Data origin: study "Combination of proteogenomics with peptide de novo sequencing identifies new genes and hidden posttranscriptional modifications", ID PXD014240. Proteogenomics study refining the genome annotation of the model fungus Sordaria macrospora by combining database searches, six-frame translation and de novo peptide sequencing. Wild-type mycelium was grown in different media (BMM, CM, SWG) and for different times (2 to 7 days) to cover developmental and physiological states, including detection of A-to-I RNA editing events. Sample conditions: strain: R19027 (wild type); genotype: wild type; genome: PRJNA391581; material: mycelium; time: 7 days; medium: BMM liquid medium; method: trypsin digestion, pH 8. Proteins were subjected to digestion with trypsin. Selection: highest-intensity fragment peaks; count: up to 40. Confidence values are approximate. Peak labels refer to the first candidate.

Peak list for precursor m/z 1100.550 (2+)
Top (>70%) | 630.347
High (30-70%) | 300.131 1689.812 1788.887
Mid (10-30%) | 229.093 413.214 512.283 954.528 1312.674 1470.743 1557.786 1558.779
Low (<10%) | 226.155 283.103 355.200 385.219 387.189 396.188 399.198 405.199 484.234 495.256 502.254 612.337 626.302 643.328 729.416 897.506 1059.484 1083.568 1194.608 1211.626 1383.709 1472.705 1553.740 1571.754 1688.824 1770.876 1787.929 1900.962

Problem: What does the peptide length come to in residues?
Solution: 21 residues in total.

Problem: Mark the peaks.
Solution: 405.199 [y3+ +EEK]; 630.347 [y5+ +PK]; 729.416 [y6+ +V]; 897.506 [y8+ +PA]; 954.528 [y9+ +G]; 1083.568 [y10+ +E]; 1211.626 [y11+ +Q]; 1312.674 [y12+ +T]; 1383.709 [y13+ +A]; 1470.743 [y14+ +S]; 1557.786 [y15+ +S]; 1688.824 [y16+ +M]; 1900.962 [y18+ +IV]; 229.093 [b2+ +NN]; 300.131 [b3+ +A]; 413.214 [b4+ +I]; 512.283 [b5+ +V]; 643.328 [b6+ +M]; 387.189 [y3-H2O+]; 612.337 [y5-H2O+]; 1194.608 [y11-NH3+]; 1770.876 [y17-NH3+]; 283.103 [b3-NH3+]; 396.188 [b4-NH3+]; 495.256 [b5-NH3+]; 626.302 [b6-NH3+]; 1553.740 [b16-NH3+]; 385.219 [a4+]; 226.155 [PK internal]; 355.200 [PKE internal]

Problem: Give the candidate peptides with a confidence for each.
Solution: NNAIVMSSATQEGPAVPKEEK
Estimated confidence: high, 99%